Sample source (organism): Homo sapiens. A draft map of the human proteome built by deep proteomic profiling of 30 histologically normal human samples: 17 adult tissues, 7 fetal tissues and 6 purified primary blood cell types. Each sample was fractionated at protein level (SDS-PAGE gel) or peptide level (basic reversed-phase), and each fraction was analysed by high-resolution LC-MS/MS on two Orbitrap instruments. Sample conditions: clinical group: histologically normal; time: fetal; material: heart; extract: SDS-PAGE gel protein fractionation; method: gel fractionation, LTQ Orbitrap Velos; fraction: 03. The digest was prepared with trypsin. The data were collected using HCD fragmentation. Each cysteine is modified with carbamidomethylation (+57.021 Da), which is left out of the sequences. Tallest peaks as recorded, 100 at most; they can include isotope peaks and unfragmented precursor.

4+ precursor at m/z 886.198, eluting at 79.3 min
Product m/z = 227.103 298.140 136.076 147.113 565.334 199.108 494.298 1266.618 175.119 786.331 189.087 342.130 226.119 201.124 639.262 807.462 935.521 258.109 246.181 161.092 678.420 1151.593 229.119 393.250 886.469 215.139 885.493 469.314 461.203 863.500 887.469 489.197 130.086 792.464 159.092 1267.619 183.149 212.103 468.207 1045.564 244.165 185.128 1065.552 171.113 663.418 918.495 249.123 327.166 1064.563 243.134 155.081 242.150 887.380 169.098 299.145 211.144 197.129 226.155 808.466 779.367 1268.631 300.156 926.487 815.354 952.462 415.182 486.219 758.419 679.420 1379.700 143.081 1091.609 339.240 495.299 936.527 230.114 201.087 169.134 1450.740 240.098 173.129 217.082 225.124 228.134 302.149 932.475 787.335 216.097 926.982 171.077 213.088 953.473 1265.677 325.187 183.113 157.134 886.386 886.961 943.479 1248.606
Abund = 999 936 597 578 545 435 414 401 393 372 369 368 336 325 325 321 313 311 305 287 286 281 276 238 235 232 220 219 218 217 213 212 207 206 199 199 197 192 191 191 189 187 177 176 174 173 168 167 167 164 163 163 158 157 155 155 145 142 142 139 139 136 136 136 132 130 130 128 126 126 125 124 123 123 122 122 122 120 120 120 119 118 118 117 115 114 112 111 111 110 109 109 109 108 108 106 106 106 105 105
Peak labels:
130.086  y1-NH3
147.113  y1
161.092  a2
171.077  b2-H2O
189.087  b2
197.129  y3^2
226.119  internal-GPA
246.181  y2
298.140  internal-PEA
299.145  internal-PEA iso1
300.156  internal-AVE
325.187  internal-GPAV
327.166  internal-PQT
339.240  internal-PLK
342.130  internal-PED
393.250  y3
415.182  b4
468.207  b5-H2O
486.219  b5
489.197  internal-PEDF
494.298  y4
495.299  y4 iso1
565.334  y5
639.262  internal-PEAPED
678.420  y6
679.420  y6 iso1
807.462  y7
808.466  y7 iso1
918.495  y8-NH3
935.521  y8
936.527  y8 iso1
943.479  y18-H2O^2
1064.563  y9
1151.593  y10
1248.606  y11-H2O
1266.618  y11
1267.619  y11 iso1
1268.631  y11 iso2
1379.700  y12
1450.740  y13
Proposed sequence: STPEAPEDFPQTPLKGPAVEALDSEQEIATFVK
Probability: 99%
Competing matches: -
Matched intensity: 46% | Backbone bonds with an ion: 16 of 32 | From protein: Titin (TTN, Q8WZ42) | Protein positions: 3727-3759 | Order not shown by the fragments: S1-T2, P3-E4, P6-E20